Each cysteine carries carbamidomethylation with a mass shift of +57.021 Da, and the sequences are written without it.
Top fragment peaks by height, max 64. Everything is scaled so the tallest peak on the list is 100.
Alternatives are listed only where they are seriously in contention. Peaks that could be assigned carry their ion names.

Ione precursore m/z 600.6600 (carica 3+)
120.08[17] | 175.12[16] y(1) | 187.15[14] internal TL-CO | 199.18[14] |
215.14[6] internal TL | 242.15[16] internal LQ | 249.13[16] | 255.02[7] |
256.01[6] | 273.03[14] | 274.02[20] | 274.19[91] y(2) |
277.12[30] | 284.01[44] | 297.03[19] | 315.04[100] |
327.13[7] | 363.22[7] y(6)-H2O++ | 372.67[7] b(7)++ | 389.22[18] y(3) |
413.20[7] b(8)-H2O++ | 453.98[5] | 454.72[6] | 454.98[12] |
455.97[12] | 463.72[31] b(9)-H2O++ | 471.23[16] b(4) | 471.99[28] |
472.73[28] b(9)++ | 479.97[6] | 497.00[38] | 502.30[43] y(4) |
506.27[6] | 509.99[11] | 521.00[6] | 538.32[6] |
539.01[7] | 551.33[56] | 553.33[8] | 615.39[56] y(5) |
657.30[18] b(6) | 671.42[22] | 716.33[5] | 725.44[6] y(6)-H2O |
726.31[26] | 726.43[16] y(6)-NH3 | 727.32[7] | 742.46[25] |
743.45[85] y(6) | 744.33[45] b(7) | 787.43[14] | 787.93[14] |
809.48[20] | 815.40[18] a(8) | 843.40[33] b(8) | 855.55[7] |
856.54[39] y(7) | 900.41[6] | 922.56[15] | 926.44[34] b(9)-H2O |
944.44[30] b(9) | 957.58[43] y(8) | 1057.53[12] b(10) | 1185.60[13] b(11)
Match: RDAQEGSVTLQILDVR
Posterior probability: 90%
Precursor error: +2.5 ppm; Protein match: Erythroid membrane-associated protein (ERMAP, Q96PL5); Position in protein: 102-117; Organism: Homo sapiens; Order taken from the database: R1-Q4, E5-G6

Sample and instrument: Sample from Homo sapiens. The fragmentation method was HCD.